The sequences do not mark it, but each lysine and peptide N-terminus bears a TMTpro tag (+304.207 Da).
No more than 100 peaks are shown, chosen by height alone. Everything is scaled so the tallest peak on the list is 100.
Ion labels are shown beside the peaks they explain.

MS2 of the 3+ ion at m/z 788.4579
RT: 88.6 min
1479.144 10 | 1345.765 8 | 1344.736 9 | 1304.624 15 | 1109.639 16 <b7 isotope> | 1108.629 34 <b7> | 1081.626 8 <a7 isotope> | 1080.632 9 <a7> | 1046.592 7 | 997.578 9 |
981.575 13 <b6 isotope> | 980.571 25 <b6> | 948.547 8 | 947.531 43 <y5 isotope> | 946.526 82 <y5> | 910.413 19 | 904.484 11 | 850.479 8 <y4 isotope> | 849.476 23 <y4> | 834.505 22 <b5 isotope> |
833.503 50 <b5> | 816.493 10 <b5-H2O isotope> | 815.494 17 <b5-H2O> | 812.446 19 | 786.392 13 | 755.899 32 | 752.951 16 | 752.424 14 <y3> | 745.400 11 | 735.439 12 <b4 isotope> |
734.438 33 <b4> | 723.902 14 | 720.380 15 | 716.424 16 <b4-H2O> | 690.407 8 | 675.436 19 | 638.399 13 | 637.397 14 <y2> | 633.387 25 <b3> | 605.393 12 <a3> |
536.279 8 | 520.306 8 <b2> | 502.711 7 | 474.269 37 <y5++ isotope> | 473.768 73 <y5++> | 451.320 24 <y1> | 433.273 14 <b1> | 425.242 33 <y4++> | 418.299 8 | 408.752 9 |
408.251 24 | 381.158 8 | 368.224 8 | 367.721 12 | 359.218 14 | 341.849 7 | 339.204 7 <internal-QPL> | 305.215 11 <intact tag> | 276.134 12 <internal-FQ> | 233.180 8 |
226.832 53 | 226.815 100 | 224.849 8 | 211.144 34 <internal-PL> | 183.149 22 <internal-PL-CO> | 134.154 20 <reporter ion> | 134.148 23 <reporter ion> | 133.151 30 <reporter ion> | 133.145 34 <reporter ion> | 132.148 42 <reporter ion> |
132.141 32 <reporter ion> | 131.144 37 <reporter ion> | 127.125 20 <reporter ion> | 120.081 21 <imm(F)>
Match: QSLTVFQPLVPPDWK (99%)
Chemical formula: C100[13C]14H177N21[15N]4O28 | Monoisotopic mass: 2362.3546 Da | Bonds covered: 12 of 14 | Observed mass: 2362.352 Da | Residues the ladder does not order: P8-V10

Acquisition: Digestion was done with trypsin. What were the spectra measured on? Orbitrap Fusion Lumos.